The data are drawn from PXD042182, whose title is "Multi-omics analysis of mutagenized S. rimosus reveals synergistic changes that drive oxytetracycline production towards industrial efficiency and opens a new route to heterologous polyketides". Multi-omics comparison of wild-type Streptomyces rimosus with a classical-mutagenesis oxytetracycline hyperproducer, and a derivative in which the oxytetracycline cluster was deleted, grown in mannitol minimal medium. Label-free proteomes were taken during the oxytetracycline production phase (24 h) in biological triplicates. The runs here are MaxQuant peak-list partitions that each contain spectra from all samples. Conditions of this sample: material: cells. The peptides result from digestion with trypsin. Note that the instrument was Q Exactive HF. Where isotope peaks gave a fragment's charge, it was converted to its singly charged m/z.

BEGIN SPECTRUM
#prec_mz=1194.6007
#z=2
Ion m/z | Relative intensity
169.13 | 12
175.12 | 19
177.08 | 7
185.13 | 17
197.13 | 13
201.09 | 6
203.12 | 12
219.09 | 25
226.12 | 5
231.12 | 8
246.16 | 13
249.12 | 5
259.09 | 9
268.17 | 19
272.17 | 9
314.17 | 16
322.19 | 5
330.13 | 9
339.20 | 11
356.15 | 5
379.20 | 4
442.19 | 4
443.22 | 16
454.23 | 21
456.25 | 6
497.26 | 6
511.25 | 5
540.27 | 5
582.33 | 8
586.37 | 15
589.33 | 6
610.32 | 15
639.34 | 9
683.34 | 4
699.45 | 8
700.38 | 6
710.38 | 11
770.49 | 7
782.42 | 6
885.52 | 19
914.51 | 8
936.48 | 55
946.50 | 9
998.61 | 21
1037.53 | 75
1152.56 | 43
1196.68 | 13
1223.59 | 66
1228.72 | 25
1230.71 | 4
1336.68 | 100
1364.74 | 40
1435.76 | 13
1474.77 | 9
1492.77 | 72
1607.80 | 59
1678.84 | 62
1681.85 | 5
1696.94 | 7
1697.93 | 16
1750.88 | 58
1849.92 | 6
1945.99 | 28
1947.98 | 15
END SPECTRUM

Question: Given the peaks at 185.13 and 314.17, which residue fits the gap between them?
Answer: Subtraction gives 129.04, which matches the residue mass of glutamate (E) (129.04).

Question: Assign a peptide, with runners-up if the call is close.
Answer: LAEEPVAADGVLADTPSYTLEAR 99%

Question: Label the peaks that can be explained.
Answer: int. PV-CO at 169.13 | y1 at 175.12 | b2 at 185.13 | int. PV at 197.13 | int. AE at 201.09 | y2 at 246.16 | int. EE at 259.09 | int. PVA at 268.17 | b3 at 314.17 | int. AEE at 330.13 | int. PVAA at 339.20 | int. EEP at 356.15 | b4 at 443.22 | int. PVAAD at 454.23 | int. PVAADG at 511.25 | b5 at 540.27 | y5 at 589.33 | b6 at 639.34 | b7 at 710.38 | y8 at 936.48 | y9 at 1037.53 | y10 at 1152.56 | y11 at 1223.59 | y12 at 1336.68 | y13 at 1435.76 | y14-H2O at 1474.77 | y14 at 1492.77 | y15 at 1607.80 | y16 at 1678.84 | y19 at 1945.99

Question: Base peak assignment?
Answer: That peak, m/z 1336.68, is y12: the last 12 residues (LADTPSYTLEAR), charge 1+.

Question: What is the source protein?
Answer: Ribonuclease Z (rnz, A0ABY3Z7F6), residues 115 to 137.

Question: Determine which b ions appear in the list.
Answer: b2, b3, b4, b5, b6 and b7.